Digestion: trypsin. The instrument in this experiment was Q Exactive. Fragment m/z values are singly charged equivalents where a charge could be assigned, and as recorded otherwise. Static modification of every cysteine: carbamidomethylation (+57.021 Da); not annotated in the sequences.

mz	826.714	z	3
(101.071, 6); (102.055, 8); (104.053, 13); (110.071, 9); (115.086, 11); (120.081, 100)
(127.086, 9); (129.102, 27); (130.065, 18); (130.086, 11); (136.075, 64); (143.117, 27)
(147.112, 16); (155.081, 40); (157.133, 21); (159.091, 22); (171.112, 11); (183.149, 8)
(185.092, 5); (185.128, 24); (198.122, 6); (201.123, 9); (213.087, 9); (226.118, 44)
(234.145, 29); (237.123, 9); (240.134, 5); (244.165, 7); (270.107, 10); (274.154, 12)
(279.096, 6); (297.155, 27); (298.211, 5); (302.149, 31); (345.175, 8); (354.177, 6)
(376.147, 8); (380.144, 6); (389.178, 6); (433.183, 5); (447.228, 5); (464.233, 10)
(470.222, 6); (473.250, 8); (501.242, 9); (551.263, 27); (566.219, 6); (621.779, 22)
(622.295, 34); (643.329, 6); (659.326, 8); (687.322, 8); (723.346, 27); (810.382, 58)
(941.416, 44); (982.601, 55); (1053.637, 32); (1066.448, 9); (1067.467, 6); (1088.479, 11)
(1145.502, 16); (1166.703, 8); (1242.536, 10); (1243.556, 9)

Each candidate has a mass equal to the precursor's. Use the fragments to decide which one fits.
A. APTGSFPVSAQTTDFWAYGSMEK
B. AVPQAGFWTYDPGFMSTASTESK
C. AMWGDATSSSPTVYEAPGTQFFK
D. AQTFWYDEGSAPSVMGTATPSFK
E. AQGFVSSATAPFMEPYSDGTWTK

Choice B, AVPQAGFWTYDPGFMSTASTESK.

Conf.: 0.99
Ion assignments: 101.071 = Q immonium | 102.055 = E immonium | 104.053 = M immonium | 120.081 = F immonium | 127.086 = PG-CO internal | 129.102 = y1-H2O | 130.086 = y1-NH3 | 136.075 = Y immonium | 143.117 = a2 | 147.112 = y1 | 155.081 = PG internal | 159.091 = W immonium | 171.112 = b2 | 185.092 = DP-CO internal | 198.122 = PQ-CO internal | 213.087 = DP internal | 226.118 = PQ internal | 234.145 = y2 | 270.107 = DPG internal | 279.096 = YD internal | 297.155 = PQA internal | 302.149 = PGF internal | 345.175 = y3-H2O | 354.177 = PQAG internal | 376.147 = YDP internal | 380.144 = TYD internal | 464.233 = y4 | 501.242 = PQAGF internal | 551.263 = y5 | 566.219 = WTYD internal | 621.779 = y12++ | 622.295 = y6 | 687.322 = PQAGFW internal | 723.346 = y7 | 810.382 = y8 | 941.416 = y9 | 1088.479 = y10 | 1145.502 = y11 | 1242.536 = y12